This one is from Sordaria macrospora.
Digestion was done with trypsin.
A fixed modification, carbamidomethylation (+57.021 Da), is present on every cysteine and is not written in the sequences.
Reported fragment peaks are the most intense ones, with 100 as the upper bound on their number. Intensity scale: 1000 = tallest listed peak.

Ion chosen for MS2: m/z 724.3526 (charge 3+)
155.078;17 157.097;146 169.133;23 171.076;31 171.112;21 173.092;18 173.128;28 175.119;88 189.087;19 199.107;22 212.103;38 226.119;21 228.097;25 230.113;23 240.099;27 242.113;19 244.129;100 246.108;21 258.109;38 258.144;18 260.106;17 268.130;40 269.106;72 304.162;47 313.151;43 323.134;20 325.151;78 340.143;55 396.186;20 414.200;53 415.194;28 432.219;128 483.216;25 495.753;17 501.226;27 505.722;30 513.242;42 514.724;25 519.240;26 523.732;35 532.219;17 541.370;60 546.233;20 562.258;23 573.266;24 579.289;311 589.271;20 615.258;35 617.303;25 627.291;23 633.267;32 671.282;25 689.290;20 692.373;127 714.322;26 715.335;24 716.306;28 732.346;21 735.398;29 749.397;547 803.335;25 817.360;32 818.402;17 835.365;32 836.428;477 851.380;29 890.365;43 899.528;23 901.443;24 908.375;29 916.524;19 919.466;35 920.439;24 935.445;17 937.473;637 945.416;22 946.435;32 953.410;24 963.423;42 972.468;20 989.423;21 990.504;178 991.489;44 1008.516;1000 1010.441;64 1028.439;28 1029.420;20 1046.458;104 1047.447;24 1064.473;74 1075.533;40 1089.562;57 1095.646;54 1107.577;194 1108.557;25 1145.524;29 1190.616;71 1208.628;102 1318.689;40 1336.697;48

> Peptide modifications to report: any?
No, none.

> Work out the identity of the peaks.
b2 = 157.097, int(ST-H2O) = 171.076, int(VA) = 171.112, int(AT) = 173.092, y1 = 175.119, int(ST) = 189.087, int(QT-H2O) = 212.103, b3-H2O = 226.119, int(TSG-H2O) = 228.097, int(QT) = 230.113, int(QE-H2O) = 240.099, b3 = 244.129, int(TSG) = 246.108, int(QE) = 258.109, int(SGL) = 258.144, int(MQ) = 260.106, y2 = 304.162, b4-H2O = 313.151, b5-H2O = 414.200, y3-NH3 = 415.194, y3 = 432.219, y9-H2O++ = 495.753, b6-H2O = 501.226, b6 = 519.240, y4-NH3 = 562.258, y4 = 579.289, b8-H2O = 689.290, y5 = 692.373, y6 = 749.397, b9-H2O = 817.360, b9 = 835.365, y7 = 836.428, y8-H2O = 919.466, y8-NH3 = 920.439, y8 = 937.473, b10-H2O = 945.416, b10 = 963.423, y9-H2O = 990.504, y9-NH3 = 991.489, y9 = 1008.516, b11-H2O = 1046.458, b11-NH3 = 1047.447, b11 = 1064.473, y10-H2O = 1089.562, y10 = 1107.577, b12-H2O = 1145.524, y11-H2O = 1190.616, y11 = 1208.628, y12-H2O = 1318.689, y12 = 1336.697

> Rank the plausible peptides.
GVSSTSGMQQTVATSGLFQER
Certainty: confident

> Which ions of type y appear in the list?
y1, y2, y3, y4, y5, y6, y7, y8, y9, y10, y11 and y12.

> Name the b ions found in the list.
b2, b3, b6, b9, b10 and b11.

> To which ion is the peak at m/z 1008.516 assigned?
For m/z 1008.516, the assignment is y9: the last 9 residues (ATSGLFQER), charge 1+.